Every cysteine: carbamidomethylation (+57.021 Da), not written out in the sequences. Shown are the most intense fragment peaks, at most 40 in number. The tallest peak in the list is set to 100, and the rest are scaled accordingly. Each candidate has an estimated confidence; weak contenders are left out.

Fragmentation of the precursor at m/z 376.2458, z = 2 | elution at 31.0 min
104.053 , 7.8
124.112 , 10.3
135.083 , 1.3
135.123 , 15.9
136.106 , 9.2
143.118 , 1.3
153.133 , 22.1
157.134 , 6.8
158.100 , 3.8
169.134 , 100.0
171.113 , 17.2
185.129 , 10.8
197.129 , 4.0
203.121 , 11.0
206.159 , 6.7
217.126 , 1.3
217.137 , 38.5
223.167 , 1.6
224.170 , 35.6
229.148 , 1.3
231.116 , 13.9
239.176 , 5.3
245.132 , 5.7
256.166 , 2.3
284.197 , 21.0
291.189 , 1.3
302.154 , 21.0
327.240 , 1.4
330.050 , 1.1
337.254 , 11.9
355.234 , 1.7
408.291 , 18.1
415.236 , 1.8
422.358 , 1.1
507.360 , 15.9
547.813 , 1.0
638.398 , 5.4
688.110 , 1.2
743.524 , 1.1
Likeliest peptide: LMVALAK(+6)
Certainty: confident, 99%
Lower-ranked matches: none
PTMs: a heavy SILAC label on K7 | Elemental formula: C28[13C]6H64N8O8S | Cleavages seen: 6 of 6 | Species: Mus musculus | Precursor neutral mass: 750.477 Da
Peak labels: [(153.133, "y1 +K(+6)"), (224.170, "y2 +A"), (337.254, "y3 +L"), (408.291, "y4 +A"), (507.360, "y5 +V"), (638.398, "y6 +M"), (245.132, "b2 +LM"), (415.236, "b4 +VA"), (135.123, "y1-18"), (136.106, "y1-17"), (206.159, "y2-18"), (217.137, "a2"), (256.166, "int(ALA)"), (284.197, "int(VAL)"), (302.154, "int(MVA)"), (355.234, "int(VALA)"), (104.053, "immonium M")]

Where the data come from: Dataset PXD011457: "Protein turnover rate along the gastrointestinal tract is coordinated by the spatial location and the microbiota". This sample is of Mus musculus origin. Experimental condition: treatment: germ-free. Cleavage enzyme: trypsin. MS/MS fragmentation: HCD.